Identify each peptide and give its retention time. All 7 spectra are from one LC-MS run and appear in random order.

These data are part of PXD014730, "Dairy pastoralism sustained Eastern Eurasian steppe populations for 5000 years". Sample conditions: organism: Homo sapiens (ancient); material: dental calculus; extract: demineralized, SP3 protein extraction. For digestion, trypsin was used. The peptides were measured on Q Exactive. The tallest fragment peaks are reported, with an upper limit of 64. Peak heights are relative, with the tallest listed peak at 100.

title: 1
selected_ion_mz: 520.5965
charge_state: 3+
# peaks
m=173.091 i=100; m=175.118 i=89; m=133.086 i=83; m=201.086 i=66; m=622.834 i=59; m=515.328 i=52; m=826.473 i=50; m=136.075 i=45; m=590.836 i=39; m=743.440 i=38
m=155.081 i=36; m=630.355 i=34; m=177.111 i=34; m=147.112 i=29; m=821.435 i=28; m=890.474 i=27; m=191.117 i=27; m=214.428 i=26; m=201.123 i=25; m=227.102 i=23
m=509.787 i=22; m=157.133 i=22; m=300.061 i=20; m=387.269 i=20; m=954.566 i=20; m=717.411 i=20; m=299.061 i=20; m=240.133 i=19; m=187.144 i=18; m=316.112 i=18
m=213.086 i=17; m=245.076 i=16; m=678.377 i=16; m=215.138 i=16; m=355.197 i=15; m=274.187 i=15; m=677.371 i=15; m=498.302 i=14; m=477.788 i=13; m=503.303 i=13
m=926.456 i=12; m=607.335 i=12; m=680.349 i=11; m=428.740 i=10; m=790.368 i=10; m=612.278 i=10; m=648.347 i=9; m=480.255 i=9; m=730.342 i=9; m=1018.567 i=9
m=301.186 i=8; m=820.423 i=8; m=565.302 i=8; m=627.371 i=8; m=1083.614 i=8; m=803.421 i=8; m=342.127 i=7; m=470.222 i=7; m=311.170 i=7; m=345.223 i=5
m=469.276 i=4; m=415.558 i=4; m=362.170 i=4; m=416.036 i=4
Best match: AEDPEKM[Oxidation]LN[Deamidated]QLVR - confident, 98%
Explained peaks: 175.118 (y1) | 274.187 (y2) | 387.269 (y3) | 515.328 (y4) | 630.355 (y5) | 743.440 (y6) | 890.474 (y7) | 1018.567 (y8) | 509.787 (y8(2+)) | 622.834 (y10(2+)) | 415.558 (y10(3+)) | 680.349 (y11(2+)) | 201.086 (b2) | 316.112 (b3) | 498.302 (y4-NH3) | 826.473 (y7-CH4SO) | 954.566 (y8-CH4SO) | 477.788 (y8-CH4SO(2+)) | 1083.614 (y9-CH4SO) | 565.302 (y9-H2O(2+)) | 590.836 (y10-CH4SO(2+)) | 648.347 (y11-CH4SO(2+)) | 173.091 (a2) | 213.086 (internal-DP) | 227.102 (internal-PE) | 245.076 (internal-ED) | 342.127 (internal-EDP) | 355.197 (internal-PEK) | 470.222 (internal-DPEK) | 730.342 (internal-PEKM[Oxidation]LN[Deamidated])
Recorded at 55.5 min

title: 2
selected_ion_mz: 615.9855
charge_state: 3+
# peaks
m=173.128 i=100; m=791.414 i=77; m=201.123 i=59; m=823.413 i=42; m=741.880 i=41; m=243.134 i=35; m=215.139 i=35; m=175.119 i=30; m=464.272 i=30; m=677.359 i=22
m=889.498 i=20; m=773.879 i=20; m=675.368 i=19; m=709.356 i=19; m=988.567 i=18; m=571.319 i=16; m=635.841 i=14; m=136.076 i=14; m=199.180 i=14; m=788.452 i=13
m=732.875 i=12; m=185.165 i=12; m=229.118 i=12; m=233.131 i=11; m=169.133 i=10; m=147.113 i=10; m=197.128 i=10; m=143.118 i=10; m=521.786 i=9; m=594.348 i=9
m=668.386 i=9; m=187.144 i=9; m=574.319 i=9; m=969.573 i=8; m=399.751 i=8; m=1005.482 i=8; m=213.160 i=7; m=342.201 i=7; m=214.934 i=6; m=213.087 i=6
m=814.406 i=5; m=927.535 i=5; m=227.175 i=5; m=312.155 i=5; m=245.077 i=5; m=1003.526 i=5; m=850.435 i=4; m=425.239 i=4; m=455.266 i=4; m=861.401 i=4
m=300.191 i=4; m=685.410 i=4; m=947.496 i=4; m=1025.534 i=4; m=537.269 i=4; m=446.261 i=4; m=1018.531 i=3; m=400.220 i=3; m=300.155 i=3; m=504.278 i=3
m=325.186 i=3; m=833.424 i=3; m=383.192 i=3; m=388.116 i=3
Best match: TVVEM[Oxidation]Q[Deamidated]VDEIGPSLRR - confident, 99%
Explained peaks: 175.119 (y1) | 685.410 (y6) | 399.751 (y7(2+)) | 927.535 (y8) | 464.272 (y8(2+)) | 521.786 (y9(2+)) | 571.319 (y10(2+)) | 635.841 (y11(2+)) | 709.356 (y12(2+)) | 773.879 (y13(2+)) | 823.413 (y14(2+)) | 201.123 (b2) | 300.191 (b3) | 668.386 (y6-NH3) | 455.266 (y8-H2O(2+)) | 1025.534 (y9-NH3) | 677.359 (y12-CH4SO(2+)) | 741.880 (y13-CH4SO(2+)) | 791.414 (y14-CH4SO(2+)) | 814.406 (y14-H2O(2+)) | 173.128 (a2) | 215.139 (internal-EI-CO) | 229.118 (internal-VE) | 243.134 (internal-EI) | 245.077 (internal-DE) | 300.155 (internal-EIG)
Recorded at 56.2 min

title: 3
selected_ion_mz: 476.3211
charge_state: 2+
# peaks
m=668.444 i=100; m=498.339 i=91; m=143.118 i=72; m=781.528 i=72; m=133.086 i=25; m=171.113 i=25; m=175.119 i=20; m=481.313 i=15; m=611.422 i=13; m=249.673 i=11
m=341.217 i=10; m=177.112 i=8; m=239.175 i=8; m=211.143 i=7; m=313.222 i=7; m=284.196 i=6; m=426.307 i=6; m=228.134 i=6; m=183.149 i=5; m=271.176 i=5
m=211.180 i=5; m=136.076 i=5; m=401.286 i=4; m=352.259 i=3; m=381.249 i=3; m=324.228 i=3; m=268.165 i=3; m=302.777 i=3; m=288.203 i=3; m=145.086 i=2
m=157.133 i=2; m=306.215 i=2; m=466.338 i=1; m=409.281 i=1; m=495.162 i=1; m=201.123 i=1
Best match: GILGLPLIR - confident, 99%
Explained peaks: 175.119 (y1) | 288.203 (y2) | 401.286 (y3) | 498.339 (y4) | 249.673 (y4(2+)) | 611.422 (y5) | 306.215 (y5(2+)) | 668.444 (y6) | 781.528 (y7) | 171.113 (b2) | 284.196 (b3) | 341.217 (b4) | 271.176 (y2-NH3) | 481.313 (y4-NH3) | 143.118 (a2) | 313.222 (a4) | 183.149 (internal-LP-CO) | 211.143 (internal-LP) | 268.165 (internal-GLP) | 324.228 (internal-LPL) | 381.249 (internal-LGLP)
Recorded at 85.5 min

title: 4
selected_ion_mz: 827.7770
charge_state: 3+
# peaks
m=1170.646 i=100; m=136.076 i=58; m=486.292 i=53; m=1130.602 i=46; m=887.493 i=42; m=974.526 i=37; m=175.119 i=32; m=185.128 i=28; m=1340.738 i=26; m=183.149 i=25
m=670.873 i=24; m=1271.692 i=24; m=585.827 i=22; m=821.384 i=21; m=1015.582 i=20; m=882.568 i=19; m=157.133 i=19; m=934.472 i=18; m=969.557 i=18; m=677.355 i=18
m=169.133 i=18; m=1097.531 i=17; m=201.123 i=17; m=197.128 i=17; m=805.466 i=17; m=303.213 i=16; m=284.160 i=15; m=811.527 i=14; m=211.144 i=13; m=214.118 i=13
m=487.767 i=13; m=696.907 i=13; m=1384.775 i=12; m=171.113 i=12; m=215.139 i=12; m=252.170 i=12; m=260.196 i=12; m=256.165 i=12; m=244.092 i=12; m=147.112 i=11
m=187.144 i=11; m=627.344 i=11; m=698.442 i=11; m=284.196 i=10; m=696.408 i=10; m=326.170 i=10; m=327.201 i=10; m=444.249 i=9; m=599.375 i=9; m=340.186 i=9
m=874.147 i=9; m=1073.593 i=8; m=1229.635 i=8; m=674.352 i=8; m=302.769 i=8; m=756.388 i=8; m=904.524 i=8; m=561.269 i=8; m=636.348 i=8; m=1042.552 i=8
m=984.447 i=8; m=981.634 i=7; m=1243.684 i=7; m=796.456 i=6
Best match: IASMGFDVLYLTPVSPIGTTN[Deamidated]RK - confident, 98%
Explained peaks: 147.112 (y1) | 303.213 (y2) | 677.355 (y6) | 887.493 (y8) | 444.249 (y8(2+)) | 974.526 (y9) | 487.767 (y9(2+)) | 1073.593 (y10) | 1170.646 (y11) | 585.827 (y11(2+)) | 1271.692 (y12) | 636.348 (y12(2+)) | 1384.775 (y13) | 185.128 (b2) | 821.384 (b8) | 934.472 (b9) | 1097.531 (b10) | 627.344 (y12-H2O(2+)) | 157.133 (a2) | 169.133 (internal-PV-CO) | 171.113 (internal-IG) | 183.149 (internal-PI-CO) | 187.144 (internal-LT-CO) | 197.128 (internal-PV) | 211.144 (internal-PI) | 215.139 (internal-LT) | 284.160 (internal-PVS) | 136.076 (imm. Y)
Recorded at 87.0 min

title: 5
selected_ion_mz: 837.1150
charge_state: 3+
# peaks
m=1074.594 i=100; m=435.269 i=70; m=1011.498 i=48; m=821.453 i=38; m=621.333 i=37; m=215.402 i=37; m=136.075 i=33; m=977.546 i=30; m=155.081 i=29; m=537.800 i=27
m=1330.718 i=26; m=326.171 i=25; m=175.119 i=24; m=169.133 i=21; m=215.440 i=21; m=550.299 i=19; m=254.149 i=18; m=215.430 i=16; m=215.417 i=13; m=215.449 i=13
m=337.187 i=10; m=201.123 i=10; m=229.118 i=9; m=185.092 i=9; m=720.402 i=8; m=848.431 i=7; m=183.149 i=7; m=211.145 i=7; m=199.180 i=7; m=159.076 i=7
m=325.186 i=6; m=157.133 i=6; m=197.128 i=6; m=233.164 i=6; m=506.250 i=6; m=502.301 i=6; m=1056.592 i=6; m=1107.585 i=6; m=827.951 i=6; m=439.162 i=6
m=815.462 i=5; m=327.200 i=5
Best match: AGLFLAM[Oxidation]QYPVEVPGVTVAN[Deamidated]FLR - confident, 99%
Explained peaks: 175.119 (y1) | 435.269 (y3) | 550.299 (y4) | 621.333 (y5) | 720.402 (y6) | 821.453 (y7) | 977.546 (y9) | 1074.594 (y10) | 537.800 (y10(2+)) | 502.301 (b5) | 848.431 (b8) | 1011.498 (b9) | 1056.592 (y10-H2O) | 155.081 (internal-PG) | 169.133 (internal-PV-CO) | 197.128 (internal-PV) | 201.123 (internal-VT) | 229.118 (internal-VE) | 254.149 (internal-VPG) | 326.171 (internal-PVE) | 439.162 (internal-M[Oxidation]QY) | 136.075 (imm. Y)
Recorded at 102.2 min

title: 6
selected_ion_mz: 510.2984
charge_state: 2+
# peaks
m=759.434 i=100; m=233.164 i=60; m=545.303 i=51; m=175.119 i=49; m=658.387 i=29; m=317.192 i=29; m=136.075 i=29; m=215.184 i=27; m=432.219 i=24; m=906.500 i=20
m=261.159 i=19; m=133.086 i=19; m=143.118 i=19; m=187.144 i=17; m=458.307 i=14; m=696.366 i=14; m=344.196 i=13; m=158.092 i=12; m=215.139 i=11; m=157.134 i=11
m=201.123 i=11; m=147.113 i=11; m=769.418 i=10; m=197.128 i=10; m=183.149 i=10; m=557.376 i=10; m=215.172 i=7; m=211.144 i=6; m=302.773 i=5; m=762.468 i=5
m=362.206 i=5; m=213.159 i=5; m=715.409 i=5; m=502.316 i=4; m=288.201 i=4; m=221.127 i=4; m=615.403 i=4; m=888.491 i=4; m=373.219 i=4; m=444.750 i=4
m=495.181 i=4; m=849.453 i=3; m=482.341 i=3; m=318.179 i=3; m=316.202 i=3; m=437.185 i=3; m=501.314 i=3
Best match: LFTLLN[Deamidated]AAR - confident, 98%
Explained peaks: 175.119 (y1) | 317.192 (y3) | 432.219 (y4) | 545.303 (y5) | 658.387 (y6) | 759.434 (y7) | 906.500 (y8) | 261.159 (b2) | 362.206 (b3) | 158.092 (y1-NH3) | 888.491 (y8-H2O) | 444.750 (y8-H2O(2+)) | 344.196 (b3-H2O) | 233.164 (a2) | 187.144 (internal-TL-CO) | 197.128 (internal-TL-H2O) | 215.139 (internal-TL)
Recorded at 73.0 min

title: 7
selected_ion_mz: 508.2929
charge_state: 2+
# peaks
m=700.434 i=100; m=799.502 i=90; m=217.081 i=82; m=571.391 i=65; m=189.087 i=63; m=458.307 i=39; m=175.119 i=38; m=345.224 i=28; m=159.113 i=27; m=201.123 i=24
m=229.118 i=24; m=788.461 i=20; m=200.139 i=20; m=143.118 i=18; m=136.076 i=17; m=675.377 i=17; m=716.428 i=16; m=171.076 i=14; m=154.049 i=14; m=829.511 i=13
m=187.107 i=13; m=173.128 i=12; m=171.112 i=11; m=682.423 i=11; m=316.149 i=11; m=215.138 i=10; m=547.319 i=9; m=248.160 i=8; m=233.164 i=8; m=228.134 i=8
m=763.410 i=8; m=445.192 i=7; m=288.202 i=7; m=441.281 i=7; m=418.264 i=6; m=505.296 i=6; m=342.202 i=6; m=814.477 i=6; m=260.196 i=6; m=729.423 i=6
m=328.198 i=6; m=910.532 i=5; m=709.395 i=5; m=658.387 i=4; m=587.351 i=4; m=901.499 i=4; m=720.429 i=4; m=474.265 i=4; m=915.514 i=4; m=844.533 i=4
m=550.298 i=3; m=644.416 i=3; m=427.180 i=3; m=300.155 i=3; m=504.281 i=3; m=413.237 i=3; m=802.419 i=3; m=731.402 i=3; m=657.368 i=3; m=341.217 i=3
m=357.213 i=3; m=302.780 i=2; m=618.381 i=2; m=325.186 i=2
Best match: SEVEILGIR - confident, 99%
Explained peaks: 175.119 (y1) | 288.202 (y2) | 345.224 (y3) | 458.307 (y4) | 571.391 (y5) | 700.434 (y6) | 799.502 (y7) | 217.081 (b2) | 316.149 (b3) | 445.192 (b4) | 328.198 (y3-NH3) | 441.281 (y4-NH3) | 682.423 (y6-H2O) | 910.532 (y8-H2O) | 427.180 (b4-H2O) | 189.087 (a2) | 143.118 (internal-LG-CO) | 171.112 (internal-LG) | 201.123 (internal-EV-CO) | 229.118 (internal-EV) | 342.202 (internal-VEI) | 413.237 (internal-EILG)
Recorded at 61.5 min